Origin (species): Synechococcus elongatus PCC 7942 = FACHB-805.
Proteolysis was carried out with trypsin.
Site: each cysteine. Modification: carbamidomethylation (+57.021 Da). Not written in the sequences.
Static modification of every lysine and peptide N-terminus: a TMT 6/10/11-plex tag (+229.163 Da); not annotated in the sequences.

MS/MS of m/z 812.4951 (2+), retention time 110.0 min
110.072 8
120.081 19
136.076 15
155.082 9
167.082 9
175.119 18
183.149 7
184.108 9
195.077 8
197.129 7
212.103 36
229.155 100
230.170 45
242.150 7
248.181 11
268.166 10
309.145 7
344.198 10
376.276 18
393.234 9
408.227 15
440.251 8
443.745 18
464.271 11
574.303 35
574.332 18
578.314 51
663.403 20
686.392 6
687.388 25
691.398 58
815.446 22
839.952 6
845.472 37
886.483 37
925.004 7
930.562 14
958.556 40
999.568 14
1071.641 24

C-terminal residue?
L/I (leucine or isoleucine).

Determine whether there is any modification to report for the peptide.
Nope.

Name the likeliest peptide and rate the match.
YANLPGLLLPNPI [90%]

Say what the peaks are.
mz,ion
229.16,y2+
440.25,y4+
393.23,b1+
464.27,b2+
578.31,b3+
691.40,b4+
845.47,b6+
958.56,b7+
1071.64,b8+
663.40,a4+
930.56,a7+
155.08,PG internal
184.11,PN-CO internal
212.10,PN internal
268.17,LPG internal
136.08,imm(Y)
230.17,whole tag

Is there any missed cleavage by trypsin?
Missed cleavages: none.

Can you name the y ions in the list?
y2 and y4.

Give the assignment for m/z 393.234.
That peak, m/z 393.234, is b1+: the first residue (Y), charge 1+.